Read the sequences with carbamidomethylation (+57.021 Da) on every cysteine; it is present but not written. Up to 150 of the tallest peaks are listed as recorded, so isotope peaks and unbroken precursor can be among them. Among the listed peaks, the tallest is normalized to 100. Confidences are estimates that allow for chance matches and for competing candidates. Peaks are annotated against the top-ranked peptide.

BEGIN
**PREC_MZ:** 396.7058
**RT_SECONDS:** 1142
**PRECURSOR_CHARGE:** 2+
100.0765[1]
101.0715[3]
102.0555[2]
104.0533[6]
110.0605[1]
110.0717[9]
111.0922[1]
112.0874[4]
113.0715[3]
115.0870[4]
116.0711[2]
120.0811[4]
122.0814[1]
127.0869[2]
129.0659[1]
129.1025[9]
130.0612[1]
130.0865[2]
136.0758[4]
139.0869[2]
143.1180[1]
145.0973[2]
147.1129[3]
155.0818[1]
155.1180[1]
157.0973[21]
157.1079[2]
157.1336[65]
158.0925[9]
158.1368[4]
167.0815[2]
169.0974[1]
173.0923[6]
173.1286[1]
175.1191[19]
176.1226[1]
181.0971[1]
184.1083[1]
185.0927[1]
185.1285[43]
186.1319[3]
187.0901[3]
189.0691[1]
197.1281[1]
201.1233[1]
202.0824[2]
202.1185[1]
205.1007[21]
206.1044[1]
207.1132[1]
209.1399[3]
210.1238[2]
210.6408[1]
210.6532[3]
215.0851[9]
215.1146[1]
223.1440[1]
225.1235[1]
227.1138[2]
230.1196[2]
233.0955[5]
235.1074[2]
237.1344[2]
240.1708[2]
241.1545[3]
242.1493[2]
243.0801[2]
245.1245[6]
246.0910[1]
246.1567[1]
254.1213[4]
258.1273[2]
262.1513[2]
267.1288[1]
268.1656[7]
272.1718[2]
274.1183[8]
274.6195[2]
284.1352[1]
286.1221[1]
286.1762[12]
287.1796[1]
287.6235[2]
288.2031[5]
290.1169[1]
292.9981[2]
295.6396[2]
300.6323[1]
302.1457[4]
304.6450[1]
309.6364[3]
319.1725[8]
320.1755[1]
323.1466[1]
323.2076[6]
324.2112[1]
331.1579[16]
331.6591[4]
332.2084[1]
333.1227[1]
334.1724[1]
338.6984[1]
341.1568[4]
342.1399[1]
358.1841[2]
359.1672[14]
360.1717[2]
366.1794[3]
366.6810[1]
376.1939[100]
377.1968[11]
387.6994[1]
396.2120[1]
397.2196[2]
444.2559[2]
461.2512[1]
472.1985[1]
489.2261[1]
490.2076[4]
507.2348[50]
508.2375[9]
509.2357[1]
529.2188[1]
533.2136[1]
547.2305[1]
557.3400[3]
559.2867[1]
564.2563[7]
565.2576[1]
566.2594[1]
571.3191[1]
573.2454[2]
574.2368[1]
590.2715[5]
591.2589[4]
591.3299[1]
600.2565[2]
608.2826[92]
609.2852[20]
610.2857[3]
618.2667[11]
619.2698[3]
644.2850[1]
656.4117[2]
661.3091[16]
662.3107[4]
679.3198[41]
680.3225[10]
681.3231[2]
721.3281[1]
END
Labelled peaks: 175.1191 y1+ +R, 262.1513 y2+ +S, 319.1725 y3+ +G, 376.1939 y4+ +G, 507.2348 y5+ +M, 254.1213 y5++, 608.2826 y6+ +T, 304.6450 y6++, 679.3198 y7+ +A, 185.1285 b2+ +LA, 286.1762 b3+ +T, 157.1079 y1-H2O+, 158.0925 y1-NH3+, 245.1245 y2-NH3+, 302.1457 y3-NH3+, 358.1841 y4-H2O+, 359.1672 y4-NH3+, 489.2261 y5-H2O+, 490.2076 y5-NH3+, 590.2715 y6-H2O+, 591.2589 y6-NH3+, 295.6396 y6-H2O++, 661.3091 y7-H2O+, 331.1579 y7-H2O++, 268.1656 b3-H2O+, 157.1336 a2+, 387.6994 p-H2O++, 145.0973 internal AT-CO, 155.0818 internal AT-H2O, 173.0923 internal AT, 189.0691 internal MG, 202.0824 internal GGS, 205.1007 internal TM-CO, 215.0851 internal TM-H2O, 233.0955 internal TM, 246.0910 internal MGG, 290.1169 internal TMG, 333.1227 internal MGGS, 104.0533 Imm-M, 112.0874 Imm-R-NH3, 158.1368 a2+ isotope, 176.1226 y1+ isotope, 186.1319 b2+ isotope, 206.1044 internal TM-CO isotope, 287.1796 b3+ isotope, 320.1755 y3+ isotope, 331.6591 y7-H2O++ isotope, 360.1717 y4-NH3+ isotope, 377.1968 y4+ isotope, 508.2375 y5+ isotope, 609.2852 y6+ isotope, 610.2857 y6+ 2nd isotope, 662.3107 y7-H2O+ isotope, 680.3225 y7+ isotope, 681.3231 y7+ 2nd isotope
ID: LATMGGSR - 0.99
Modifications: none
Share of listed intensity explained: 75%
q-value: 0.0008
Order not fixed by the main ion series: none

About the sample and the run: The analysed material came from Macrostomum lignano. Sample conditions: strain: DV1. The digest was prepared with trypsin. Data were collected with HCD fragmentation on Q Exactive.